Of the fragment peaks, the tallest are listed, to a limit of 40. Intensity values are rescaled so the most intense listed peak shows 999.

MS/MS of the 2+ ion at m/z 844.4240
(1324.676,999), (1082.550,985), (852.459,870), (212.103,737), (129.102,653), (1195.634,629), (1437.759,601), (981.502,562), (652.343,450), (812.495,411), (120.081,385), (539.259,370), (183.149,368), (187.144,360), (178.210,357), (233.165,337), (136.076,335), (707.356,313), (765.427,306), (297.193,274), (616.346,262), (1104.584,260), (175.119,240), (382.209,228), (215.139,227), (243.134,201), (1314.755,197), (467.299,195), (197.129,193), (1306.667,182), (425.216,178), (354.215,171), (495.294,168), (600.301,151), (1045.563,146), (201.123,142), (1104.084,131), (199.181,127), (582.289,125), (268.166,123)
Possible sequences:
1) [Acetyl]-KIELT[Phospho]ESLINSYR - secure, 98%
Formula: C71H119N18O27P
Error: +6.2 ppm
Cleavages seen: 7 of 12
Order not fixed by the main ion series: K1-T5, S11-Y12
Labelled peaks: 136.076 [imm Y], 175.119 [y1], 425.216 [y3], 539.259 [y4], 652.343 [y5], 765.427 [y6], 852.459 [y7], 981.502 [y8], 1306.667 [y11-H3PO4]

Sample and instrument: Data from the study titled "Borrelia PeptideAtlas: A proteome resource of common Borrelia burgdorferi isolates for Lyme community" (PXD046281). The sample was prepared from Borreliella burgdorferi.